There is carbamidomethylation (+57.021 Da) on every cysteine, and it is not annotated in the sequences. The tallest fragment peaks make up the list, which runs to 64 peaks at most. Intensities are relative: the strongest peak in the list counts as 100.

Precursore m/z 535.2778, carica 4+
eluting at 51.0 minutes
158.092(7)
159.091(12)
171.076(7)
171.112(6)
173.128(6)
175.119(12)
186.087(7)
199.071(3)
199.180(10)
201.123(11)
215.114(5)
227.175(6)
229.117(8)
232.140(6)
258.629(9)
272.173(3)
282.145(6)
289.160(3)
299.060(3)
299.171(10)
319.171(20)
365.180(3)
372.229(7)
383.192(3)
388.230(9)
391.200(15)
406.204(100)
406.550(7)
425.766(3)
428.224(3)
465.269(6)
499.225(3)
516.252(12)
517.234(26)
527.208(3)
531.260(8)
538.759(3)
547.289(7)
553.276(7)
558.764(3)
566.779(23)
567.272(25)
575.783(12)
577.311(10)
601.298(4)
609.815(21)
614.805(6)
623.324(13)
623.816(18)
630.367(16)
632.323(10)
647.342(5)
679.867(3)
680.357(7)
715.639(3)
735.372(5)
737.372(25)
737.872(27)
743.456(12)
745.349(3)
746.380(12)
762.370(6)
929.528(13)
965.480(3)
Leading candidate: QGLTK(gg)DAHNALLDIQSSGR
Match probability: 99%
Other candidates: none in contention
Modified residues: a diglycine remnant of ubiquitin on K5; Molecular formula: C88H148N30O32; Calculated mass: 2137.0876 Da; Mass error: -2.6 ppm; Share of listed intensity explained: 69%; Species: Mus musculus; Neutral mass: 2137.082 Da; Order taken from the database: Q1-G2, T4-H8, N9-A10, I14-Q15
Peaks accounted for:
158.092 → a2
171.112 → internal GL
175.119 → y1
186.087 → b2
199.180 → internal LL-CO
201.123 → internal LD-CO
215.114 → y2-NH3
227.175 → internal LL
229.117 → internal LD
232.140 → y2
258.629 → y5-H2O++
282.145 → b3-NH3
299.171 → b3
319.171 → y3
383.192 → b4-NH3
406.204 → y4
516.252 → y5-H2O
517.234 → y5-NH3
531.260 → b9-H2O++
566.779 → b10-H2O++
567.272 → b10-NH3++
575.783 → b10++
623.324 → b11-H2O++
623.816 → b11-NH3++
632.323 → b11++
647.342 → y6
679.867 → b12-H2O++
680.357 → b12-NH3++
737.372 → b13-H2O++
737.872 → b13-NH3++
745.349 → y7-NH3
746.380 → b13++
762.370 → y7
965.480 → b8

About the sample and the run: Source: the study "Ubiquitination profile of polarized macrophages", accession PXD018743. Organism: Mus musculus. Conditions of this sample: material: macrophages; treatment: interleukin-4; extract: K-ε-GG ubiquitin remnant peptide enrichment. The peptides result from digestion with trypsin. These are HCD spectra acquired on Q Exactive.